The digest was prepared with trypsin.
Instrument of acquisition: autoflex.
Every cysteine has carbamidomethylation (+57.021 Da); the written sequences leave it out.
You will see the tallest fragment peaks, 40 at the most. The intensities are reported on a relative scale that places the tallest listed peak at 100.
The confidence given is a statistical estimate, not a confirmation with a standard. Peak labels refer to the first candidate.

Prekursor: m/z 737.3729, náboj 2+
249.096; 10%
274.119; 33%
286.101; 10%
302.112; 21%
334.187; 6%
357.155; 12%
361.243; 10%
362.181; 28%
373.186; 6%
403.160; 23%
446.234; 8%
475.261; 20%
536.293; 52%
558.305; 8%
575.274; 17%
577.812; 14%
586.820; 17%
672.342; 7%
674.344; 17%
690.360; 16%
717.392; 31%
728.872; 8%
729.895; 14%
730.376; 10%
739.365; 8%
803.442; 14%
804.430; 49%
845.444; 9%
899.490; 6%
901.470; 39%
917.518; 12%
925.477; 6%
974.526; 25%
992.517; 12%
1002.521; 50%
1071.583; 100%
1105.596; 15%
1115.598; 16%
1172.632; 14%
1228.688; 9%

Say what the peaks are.
361.243,y(3) +TLK
717.392,y(6) +PMQ
804.430,y(7) +S
917.518,y(8) +L
974.526,y(9) +G
1071.583,y(10) +P
536.293,y(10)^2
1172.632,y(11) +T
586.820,y(11)^2
302.112,b(2) +DW
403.160,b(3) +T
899.490,y(8)-H2O
577.812,y(11)-H2O^2
274.119,a(2)

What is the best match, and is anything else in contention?
DWTPGLSPMQTLK, high, 99%

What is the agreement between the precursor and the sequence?
The deviation from the calculated m/z of 737.3740 is -1.4 ppm.

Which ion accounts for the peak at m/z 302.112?
m/z 302.112 = b(2); the first 2 residues (DW), charge 1+.

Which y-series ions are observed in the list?
y3, y6, y7, y8, y9, y10 and y11.

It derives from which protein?
HLA class II histocompatibility antigen, DM beta chain (HLA-DMB, P28068), residues 206 to 218.